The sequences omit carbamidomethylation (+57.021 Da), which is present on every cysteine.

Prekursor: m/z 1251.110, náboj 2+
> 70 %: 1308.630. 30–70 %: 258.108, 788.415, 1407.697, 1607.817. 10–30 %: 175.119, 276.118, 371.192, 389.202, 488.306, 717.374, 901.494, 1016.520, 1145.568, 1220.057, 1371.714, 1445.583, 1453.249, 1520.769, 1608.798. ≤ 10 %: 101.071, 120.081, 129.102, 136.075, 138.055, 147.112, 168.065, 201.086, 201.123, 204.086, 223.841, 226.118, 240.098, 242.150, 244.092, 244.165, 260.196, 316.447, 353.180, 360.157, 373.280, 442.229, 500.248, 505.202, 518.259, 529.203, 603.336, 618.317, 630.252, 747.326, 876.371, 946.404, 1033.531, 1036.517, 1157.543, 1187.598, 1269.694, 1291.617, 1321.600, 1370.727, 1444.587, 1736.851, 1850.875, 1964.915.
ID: SSTLFNNESLVYEDIANDDLLK selected as M+1
Confidence: 90%
Mods: none
Molecular formula: C109H170N26O41
Annotation: 120.081 (imm F), 129.102 (y1-18), 136.075 (imm Y), 147.112 (y1), 201.123 (int. SL), 244.092 (int. NE), 258.108 (b3-18), 260.196 (y2), 276.118 (b3), 371.192 (b4-18), 373.280 (y3), 389.202 (b4), 488.306 (y4), 505.202 (int. FNNE), 518.259 (b5-18), 603.336 (y5), 717.374 (y6), 747.326 (b7-17), 788.415 (y7), 876.371 (b8-17), 901.494 (y8), 1016.520 (y9), 1145.568 (y10), 1291.617 (y11-17), 1308.630 (y11), 1407.697 (y12), 1520.769 (y13), 1607.817 (y14), 1736.851 (y15), 1850.875 (y16), 1964.915 (y17)

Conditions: The sample was obtained from Homo sapiens. Conditions of this sample: method: strong cation exchange fractionation; extract: strong cation exchange peptide fraction; fraction: SCX fraction 4. Enzyme: trypsin. The technique used to fragment the peptides was HCD.